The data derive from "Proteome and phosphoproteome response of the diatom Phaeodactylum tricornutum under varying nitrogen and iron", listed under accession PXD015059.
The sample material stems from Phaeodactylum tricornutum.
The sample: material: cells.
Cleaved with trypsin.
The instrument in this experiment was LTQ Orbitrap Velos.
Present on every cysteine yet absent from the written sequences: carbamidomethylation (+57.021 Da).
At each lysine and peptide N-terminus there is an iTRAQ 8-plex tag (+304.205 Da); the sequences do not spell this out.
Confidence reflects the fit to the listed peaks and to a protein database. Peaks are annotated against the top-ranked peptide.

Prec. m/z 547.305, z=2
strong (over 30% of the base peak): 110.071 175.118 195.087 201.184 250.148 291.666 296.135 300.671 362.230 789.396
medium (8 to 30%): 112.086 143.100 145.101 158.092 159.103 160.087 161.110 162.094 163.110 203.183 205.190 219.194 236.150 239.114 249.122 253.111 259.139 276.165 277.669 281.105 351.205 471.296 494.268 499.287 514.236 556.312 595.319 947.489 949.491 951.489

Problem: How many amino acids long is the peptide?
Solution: It contains 7 residues.

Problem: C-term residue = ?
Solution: Arginine, i.e. R.

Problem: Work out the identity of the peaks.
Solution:
m/z 175.118: y1 +R
m/z 276.165: y2 +T
m/z 494.268: y4 +FA
m/z 595.319: y5 +T
m/z 362.230: b1 +G
m/z 499.287: b2 +H
m/z 158.092: y1-NH3
m/z 259.139: y2-NH3
m/z 471.296: a2
m/z 110.071: imm. H
m/z 112.086: imm. R-NH3

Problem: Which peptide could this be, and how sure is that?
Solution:
1) GHTFATR, 0.99

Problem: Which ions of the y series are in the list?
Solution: y1, y2, y4 and y5.